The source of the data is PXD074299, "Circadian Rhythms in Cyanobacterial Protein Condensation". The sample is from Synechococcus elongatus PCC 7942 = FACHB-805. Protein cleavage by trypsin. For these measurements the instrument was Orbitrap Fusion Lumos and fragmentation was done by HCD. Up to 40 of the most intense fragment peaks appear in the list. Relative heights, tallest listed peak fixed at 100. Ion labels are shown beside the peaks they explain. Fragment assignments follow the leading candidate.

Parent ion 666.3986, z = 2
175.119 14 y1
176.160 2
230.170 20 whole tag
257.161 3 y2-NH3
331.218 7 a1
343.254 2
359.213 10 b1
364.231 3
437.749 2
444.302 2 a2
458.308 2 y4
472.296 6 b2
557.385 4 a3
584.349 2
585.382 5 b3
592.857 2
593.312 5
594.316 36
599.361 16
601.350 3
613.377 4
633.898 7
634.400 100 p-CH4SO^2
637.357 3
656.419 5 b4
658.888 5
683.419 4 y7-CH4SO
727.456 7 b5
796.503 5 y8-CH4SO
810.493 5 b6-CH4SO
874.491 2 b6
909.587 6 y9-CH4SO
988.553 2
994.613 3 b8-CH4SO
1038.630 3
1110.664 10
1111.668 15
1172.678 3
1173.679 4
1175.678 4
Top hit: (tmt)-ELIAAM(ox)LAVR
How sure: secure, 99%
Mods: a TMT 6/10/11-plex tag on the N-terminus and oxidation on M6 | Calculated monoisotopic mass: 1330.7845 Da | Precursor mass error: -1.4 ppm | Cleavages seen: 7 of 9 | Neutral mass: 1330.783 Da